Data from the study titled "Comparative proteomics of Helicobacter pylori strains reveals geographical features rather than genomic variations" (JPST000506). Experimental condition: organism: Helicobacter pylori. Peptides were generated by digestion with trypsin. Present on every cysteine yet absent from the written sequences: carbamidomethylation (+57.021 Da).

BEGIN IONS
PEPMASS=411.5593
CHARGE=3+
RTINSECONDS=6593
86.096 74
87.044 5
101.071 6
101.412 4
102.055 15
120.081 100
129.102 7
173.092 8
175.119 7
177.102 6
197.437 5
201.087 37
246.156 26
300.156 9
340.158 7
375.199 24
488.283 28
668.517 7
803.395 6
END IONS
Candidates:
1. AEVLQGFLEAR, confident
Modifications: none | Calculated monoisotopic mass: 1231.6561 Da | Intensity explained: 88% | Cleavages seen: 6 of 10 | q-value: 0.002 | From protein: 36 kDa antigen (HP_1488, P94851) | Location: 35-45 | Measured neutral mass: 1231.656 Da | Residues whose order the peaks leave open: A1-E2, L4-F7
Explained peaks: 86.10 imm(L/I); 101.07 imm(Q); 102.06 imm(E); 120.08 imm(F); 173.09 a2; 175.12 y1; 201.09 b2; 246.16 y2; 300.16 b3; 375.20 y3; 488.28 y4